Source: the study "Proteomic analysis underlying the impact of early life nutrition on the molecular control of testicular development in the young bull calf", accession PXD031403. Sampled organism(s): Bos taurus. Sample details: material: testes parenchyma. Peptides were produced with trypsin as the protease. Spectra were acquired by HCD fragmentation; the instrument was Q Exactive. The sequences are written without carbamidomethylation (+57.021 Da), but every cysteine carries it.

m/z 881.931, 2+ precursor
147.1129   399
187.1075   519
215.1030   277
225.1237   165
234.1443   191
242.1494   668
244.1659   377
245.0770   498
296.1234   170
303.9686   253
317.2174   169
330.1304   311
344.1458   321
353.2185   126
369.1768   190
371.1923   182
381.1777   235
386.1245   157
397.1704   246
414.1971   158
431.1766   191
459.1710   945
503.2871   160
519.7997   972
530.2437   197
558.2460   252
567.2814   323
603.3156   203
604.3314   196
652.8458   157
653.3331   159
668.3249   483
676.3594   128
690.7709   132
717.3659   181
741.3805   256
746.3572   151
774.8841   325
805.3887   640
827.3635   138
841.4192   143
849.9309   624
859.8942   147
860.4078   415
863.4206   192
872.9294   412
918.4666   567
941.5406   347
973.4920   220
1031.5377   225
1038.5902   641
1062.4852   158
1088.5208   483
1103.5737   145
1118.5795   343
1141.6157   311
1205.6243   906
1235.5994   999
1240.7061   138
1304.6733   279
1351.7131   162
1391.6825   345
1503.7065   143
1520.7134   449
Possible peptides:
  DVDEVSSLLHTSVM[Oxidation]SK 0.99
Mods: oxidation on M14; Calculated monoisotopic mass: 1761.8455 Da; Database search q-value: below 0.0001; Source protein: T-complex protein 1 subunit theta (CCT8, Q3ZCI9); Species: Bos taurus
Annotation:
459.1710	b(4)
1205.6243	y(11)
805.3887	y(7)
849.9309	p-CH4SO 2+
918.4666	y(8)
187.1075	a(2)
245.0770	internal-DE
668.3249	y(6)
872.9294	p-H2O 2+
147.1129	y(1)
1118.5795	y(10)
774.8841	y(14) 2+
567.2814	y(5)
344.1458	internal-VDE
330.1304	b(3)
1141.6157	y(11)-CH4SO
1304.6733	y(12)
215.1030	b(2)
558.2460	b(5)
381.1777	y(3)
1031.5377	y(9)
603.3156	y(11) 2+
530.2437	a(5)
604.3314	y(6)-CH4SO
234.1443	y(2)
431.1766	a(4)
717.3659	y(13) 2+
652.8458	y(12) 2+
827.3635	b(8)-H2O